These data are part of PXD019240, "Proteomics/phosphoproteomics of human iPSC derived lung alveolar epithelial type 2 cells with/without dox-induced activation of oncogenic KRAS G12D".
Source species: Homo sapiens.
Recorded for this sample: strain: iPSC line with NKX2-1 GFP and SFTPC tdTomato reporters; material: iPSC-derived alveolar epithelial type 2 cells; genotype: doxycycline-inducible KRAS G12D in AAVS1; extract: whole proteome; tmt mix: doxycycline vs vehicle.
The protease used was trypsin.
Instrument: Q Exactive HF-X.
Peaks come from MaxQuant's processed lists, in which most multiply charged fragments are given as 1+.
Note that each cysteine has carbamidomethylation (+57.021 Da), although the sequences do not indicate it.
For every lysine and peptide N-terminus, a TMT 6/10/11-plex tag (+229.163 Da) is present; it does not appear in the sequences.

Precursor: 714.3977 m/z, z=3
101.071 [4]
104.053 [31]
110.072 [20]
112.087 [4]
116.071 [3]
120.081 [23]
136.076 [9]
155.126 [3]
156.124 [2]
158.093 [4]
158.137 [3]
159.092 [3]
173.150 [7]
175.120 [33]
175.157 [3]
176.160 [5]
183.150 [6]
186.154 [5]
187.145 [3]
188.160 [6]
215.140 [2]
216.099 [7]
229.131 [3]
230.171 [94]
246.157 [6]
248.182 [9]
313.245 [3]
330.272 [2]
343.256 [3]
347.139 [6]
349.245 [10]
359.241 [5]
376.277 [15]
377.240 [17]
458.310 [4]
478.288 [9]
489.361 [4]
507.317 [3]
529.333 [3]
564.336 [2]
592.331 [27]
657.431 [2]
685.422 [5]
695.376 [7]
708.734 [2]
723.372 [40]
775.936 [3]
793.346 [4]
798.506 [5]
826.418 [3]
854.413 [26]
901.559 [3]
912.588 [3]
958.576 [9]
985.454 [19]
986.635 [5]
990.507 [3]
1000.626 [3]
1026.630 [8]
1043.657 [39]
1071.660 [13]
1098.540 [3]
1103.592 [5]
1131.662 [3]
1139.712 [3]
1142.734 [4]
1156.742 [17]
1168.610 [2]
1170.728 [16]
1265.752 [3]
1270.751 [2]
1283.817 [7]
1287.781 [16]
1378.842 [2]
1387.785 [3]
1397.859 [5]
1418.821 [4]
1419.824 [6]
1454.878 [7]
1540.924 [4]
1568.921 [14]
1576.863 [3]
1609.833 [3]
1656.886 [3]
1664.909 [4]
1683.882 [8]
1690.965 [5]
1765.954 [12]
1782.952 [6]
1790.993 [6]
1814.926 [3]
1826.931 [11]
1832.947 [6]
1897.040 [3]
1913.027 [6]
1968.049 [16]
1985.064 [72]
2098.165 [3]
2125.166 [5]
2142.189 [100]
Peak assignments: 230.17 is intact tag, 723.37 is b4+, 1043.66 is y8+, 175.12 is y1+, 104.05 is imm(M), 592.33 is b3+, 854.41 is b5+, 120.08 is imm(F), 985.45 is b6+, 377.24 is b1+, 1156.74 is y9+, 1287.78 is y10+, 349.25 is a1+, 478.29 is b2+, 1683.88 is b11+, 1026.63 is y8-NH3+, 695.38 is a4+, 1419.82 is y11+ M+1, 246.16 is y2+, 347.14 is internal TNM, 1782.95 is b12+, 986.64 is y7+, 359.24 is y3+, 1418.82 is y11+, 458.31 is y4+, 158.09 is y1-NH3+, 112.09 is imm(R-NH3), 912.59 is y6-NH3+, 1098.54 is b7+, 229.13 is y2-NH3+, 826.42 is a5+, 529.33 is internal GNK, 1139.71 is y9-NH3+, 1270.75 is y10-NH3+, 564.34 is a3+
Top hit: FTNMMMIGGNKVLAR - 0.99
Mods: only the fixed ones; Theoretical neutral mass: 2140.1725 Da; Mass error: -0.6 ppm; Explained intensity: 49%; Bonds covered: 12 of 14; Taxon: Homo sapiens; Order not fixed by the main ion series: G9-K11